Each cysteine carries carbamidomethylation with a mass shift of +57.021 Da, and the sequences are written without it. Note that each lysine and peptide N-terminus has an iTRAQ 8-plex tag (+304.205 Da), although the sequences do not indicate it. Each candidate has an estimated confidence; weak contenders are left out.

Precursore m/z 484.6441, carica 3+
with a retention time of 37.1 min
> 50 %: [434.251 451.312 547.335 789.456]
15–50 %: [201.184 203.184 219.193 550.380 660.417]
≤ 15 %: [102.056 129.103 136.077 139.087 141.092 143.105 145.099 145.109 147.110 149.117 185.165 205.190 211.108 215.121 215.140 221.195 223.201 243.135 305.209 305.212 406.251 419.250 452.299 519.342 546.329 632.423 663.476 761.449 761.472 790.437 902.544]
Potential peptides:
1. ELLEIVK (confidence 99%)
Calculated monoisotopic mass: 1450.9220 Da | Error: -8.0 ppm | Bond coverage: 6 of 6 | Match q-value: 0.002
Peak annotations:
305.209 intact tag
406.251 a1
434.251 b1
451.312 y1
519.342 a2
547.335 b2
550.380 y2
632.423 a3
660.417 b3
789.456 b4
902.544 b5

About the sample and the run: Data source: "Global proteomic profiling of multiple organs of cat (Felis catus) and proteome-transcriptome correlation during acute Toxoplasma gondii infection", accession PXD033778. Organism(s): Felis catus. The sample: time: 7 days post-infection. Proteolytic enzyme: trypsin. Data were collected on TripleTOF 5600.